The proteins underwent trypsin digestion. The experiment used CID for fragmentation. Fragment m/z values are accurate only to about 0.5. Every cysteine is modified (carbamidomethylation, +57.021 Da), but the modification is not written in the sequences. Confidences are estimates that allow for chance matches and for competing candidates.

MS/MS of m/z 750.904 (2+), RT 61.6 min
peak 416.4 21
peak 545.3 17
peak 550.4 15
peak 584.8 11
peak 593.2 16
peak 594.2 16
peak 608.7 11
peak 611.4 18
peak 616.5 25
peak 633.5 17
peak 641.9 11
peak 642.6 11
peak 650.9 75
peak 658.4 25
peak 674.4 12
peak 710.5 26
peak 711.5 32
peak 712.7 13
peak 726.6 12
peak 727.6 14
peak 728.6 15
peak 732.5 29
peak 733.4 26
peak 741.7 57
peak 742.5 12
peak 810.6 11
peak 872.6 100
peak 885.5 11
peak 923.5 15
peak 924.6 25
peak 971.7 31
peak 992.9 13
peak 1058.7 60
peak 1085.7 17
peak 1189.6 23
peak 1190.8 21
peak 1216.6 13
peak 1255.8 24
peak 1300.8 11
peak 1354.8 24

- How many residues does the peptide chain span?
  The peptide has 14 residues.

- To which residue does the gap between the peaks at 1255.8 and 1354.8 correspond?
  The two peaks differ by 99.0; this matches valine (V), residue mass 99.1.

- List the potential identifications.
  SINQSVQQAEAVVK
Est. probability: 99%

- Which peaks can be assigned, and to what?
  416.4: y4, 545.3: y5, 611.4: b6-H2O, 616.5: y6, 650.9: y12^2, 726.6: y7-H2O, 741.7: p-H2O^2, 872.6: y8, 885.5: b8, 971.7: y9, 1058.7: y10, 1085.7: b10, 1255.8: b12, 1300.8: y12, 1354.8: b13

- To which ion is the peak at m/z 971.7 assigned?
  The identity of the m/z 971.7 peak is y9: the last 9 residues (VQQAEAVVK), charge 1+.

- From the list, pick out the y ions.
  y4, y5, y6, y8, y9, y10 and y12.